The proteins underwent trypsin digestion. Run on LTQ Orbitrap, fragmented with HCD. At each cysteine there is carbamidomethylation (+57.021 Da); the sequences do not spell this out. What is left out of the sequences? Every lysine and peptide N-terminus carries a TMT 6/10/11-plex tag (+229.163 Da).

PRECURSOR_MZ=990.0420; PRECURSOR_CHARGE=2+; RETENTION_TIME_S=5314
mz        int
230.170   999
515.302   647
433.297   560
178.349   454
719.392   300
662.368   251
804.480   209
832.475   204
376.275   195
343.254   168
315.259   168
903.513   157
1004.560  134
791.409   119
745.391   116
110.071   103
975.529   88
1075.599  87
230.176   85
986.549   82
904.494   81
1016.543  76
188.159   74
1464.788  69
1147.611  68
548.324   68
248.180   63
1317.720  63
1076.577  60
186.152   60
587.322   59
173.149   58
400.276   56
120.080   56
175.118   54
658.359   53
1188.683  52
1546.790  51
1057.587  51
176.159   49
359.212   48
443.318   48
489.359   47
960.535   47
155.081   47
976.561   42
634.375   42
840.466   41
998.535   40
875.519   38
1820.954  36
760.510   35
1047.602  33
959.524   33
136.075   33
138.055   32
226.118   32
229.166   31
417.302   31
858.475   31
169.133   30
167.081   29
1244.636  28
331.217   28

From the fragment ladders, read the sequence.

From precursor m/z 990.0420 and charge 2+, the neutral mass comes to 1978.069 Da.

y series, C-terminal residue first, counted from water plus a proton (19.018):
y1 376.275: +357.257 = K(+229.16)
y2 433.297: +57.022 = G
y3 548.324: +115.027 = D
y5 791.409: +243.085 = perhaps D + Q, or E + N, or G + W (order unknown)
y6 904.494: +113.085 = L/I
y7 975.529: +71.035 = A
y8 1076.577: +101.048 = T
y9 1147.611: +71.034 = A
y? 1464.788: +317.177 = residues not identified by this step
Intact peptide (MH+) less the final y ion: 514.29 = perhaps E + R, after taking off the terminal +229.16 (order unknown)

b ions, from the N-terminus, starting at a proton (1.007):
b1 343.254: +342.247 = L/I with the terminal +229.16
b2 400.276: +57.022 = G
b3 515.302: +115.026 = D
b4 662.368: +147.066 = F
b5 719.392: +57.024 = G
b6 832.475: +113.083 = L/I
b7 903.513: +71.038 = A
b8 1004.560: +101.047 = T
b9 1075.599: +71.039 = A
b10 1188.683: +113.084 = L/I
b11 1317.720: +129.037 = E
b13 1546.790: +229.070 = perhaps D + N (order unknown)
From the last b ion to the whole peptide (MH+ - H2O): 414.28 = perhaps G + K(+229.16) (order unknown)

Given the precursor mass, the b ion at 1317.720 and the y ion at 548.324 break bonds that are 114.04 apart: N

It matches IGDFGLATALENDGK, which is 1978.078 Da by calculation. Note that the steps do not separate L from I.

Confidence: almost certain
Fragment annotation: 120.080 imm F; 230.170 whole tag; 315.259 a1; 343.254 b1; 376.275 y1; 400.276 b2; 433.297 y2; 515.302 b3; 548.324 y3; 634.375 a4; 662.368 b4; 719.392 b5; 791.409 y5; 804.480 a6; 832.475 b6; 875.519 a7; 903.513 b7; 904.494 y6; 975.529 y7; 976.561 a8; 986.549 b8-H2O; 1004.560 b8; 1047.602 a9; 1057.587 b9-H2O; 1075.599 b9; 1076.577 y8; 1147.611 y9; 1188.683 b10; 1317.720 b11; 1464.788 y12; 1546.790 b13